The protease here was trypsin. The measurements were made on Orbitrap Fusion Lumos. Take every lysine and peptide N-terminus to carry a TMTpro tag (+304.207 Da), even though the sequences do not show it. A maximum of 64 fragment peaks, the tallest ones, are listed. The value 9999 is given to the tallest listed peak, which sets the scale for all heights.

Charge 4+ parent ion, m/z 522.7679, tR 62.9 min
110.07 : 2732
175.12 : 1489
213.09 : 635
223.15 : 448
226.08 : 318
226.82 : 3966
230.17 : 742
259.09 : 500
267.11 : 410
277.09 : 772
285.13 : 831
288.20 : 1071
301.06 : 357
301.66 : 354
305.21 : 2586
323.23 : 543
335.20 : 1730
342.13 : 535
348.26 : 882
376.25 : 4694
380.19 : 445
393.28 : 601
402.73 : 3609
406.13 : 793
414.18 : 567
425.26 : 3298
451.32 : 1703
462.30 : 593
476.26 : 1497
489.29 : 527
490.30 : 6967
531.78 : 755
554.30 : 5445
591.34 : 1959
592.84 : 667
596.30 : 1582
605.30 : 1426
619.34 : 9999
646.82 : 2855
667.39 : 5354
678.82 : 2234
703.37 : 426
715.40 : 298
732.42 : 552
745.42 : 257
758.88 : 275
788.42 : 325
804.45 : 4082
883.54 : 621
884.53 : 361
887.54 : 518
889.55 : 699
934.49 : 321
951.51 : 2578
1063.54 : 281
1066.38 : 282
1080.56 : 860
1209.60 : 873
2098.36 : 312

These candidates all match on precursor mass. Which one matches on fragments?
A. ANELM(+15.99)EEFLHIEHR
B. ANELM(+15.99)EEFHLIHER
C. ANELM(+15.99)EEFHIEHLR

The answer is ANELM(+15.99)EEFHIEHLR, option C. b and y ions matched: 14 for A, 15 for B and 17 for C.

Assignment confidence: high, 99%
Peak assignments: 175.12 y1 +R, 288.20 y2 +L, 425.26 y3 +H, 554.30 y4 +E, 667.39 y5 +I, 804.45 y6 +H, 402.73 y6^2, 951.51 y7 +F, 476.26 y7^2, 1080.56 y8 +E, 1209.60 y9 +E, 605.30 y9^2, 678.82 y10^2 +M(+15.99), 376.25 b1 +A, 490.30 b2 +N, 619.34 b3 +E, 732.42 b4 +L, 934.49 y7-NH3, 531.78 y8-H2O^2, 596.30 y9-H2O^2, 646.82 y10-CH4SO^2, 348.26 a1, 462.30 a2, 591.34 a3, 259.09 internal EE, 267.11 internal EH, 277.09 internal M(+15.99)E, 285.13 internal FH, 380.19 internal HIE, 406.13 internal M(+15.99)EE, 414.18 internal EFH, 110.07 imm. H, 305.21 tag ion